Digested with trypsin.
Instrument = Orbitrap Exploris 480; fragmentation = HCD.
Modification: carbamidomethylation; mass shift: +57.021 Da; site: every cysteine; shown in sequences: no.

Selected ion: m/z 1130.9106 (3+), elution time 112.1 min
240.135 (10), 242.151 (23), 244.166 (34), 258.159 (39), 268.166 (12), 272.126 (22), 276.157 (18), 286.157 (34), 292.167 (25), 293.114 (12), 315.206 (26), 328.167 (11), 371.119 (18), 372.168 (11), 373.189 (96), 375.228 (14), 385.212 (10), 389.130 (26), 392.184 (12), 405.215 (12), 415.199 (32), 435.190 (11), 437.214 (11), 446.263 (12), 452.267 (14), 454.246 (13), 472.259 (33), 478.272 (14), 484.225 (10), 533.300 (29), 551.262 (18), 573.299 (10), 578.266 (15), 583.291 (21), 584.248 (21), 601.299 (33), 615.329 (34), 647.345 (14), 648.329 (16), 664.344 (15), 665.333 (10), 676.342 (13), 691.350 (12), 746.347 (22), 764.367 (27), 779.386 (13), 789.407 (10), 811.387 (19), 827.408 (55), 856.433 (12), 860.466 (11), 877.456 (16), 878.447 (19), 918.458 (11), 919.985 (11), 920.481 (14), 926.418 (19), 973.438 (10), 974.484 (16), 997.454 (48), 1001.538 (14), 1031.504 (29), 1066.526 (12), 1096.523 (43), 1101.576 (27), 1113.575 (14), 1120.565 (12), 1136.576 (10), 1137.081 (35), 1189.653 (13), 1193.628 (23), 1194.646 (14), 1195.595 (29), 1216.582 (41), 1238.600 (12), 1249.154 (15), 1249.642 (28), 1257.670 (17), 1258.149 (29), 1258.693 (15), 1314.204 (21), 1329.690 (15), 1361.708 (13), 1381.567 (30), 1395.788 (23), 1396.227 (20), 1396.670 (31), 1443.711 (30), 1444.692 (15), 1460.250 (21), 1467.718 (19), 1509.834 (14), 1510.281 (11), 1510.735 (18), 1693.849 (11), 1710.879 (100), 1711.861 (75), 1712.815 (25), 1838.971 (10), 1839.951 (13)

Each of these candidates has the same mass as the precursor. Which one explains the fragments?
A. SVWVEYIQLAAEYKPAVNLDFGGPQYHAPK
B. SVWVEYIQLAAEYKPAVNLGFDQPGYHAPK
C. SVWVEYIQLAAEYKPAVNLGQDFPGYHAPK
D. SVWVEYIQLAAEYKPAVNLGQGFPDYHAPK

SVWVEYIQLAAEYKPAVNLGQGFPDYHAPK, candidate D. Compare the matched b and y ions: 19 for A, 19 for B, 20 for C and 22 for D.

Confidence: very strong, 99%
Ion assignments: 244.17 (y2), 315.21 (y3), 452.27 (y4), 615.33 (y5), 827.41 (y7), 974.48 (y8), 1031.50 (y9), 1216.58 (y11), 1329.69 (y12), 665.33 (y12++), 1443.71 (y13), 1710.88 (y16), 1838.97 (y17), 919.99 (y17++), 1001.54 (y18++), 1137.08 (y21++), 1193.63 (y22++), 1257.67 (y23++), 1314.20 (y24++), 1460.25 (y26++), 373.19 (b3), 472.26 (b4), 601.30 (b5), 764.37 (b6), 877.46 (b7), 1189.65 (b10), 1693.85 (y16-NH3), 1249.15 (y23-NH3++), 454.25 (b4-H2O), 583.29 (b5-H2O), 746.35 (b6-H2O), 1101.58 (b9-NH3), 268.17 (internal-PAV), 272.13 (internal-AAE), 372.17 (internal-YHA), 385.21 (internal-LAAE), 392.18 (internal-VEY), 405.22 (internal-YIQ), 415.20 (internal-WVE), 435.19 (internal-AAEY), 578.27 (internal-WVEY), 584.25 (internal-PDYHA), 920.48 (y17++ 13C)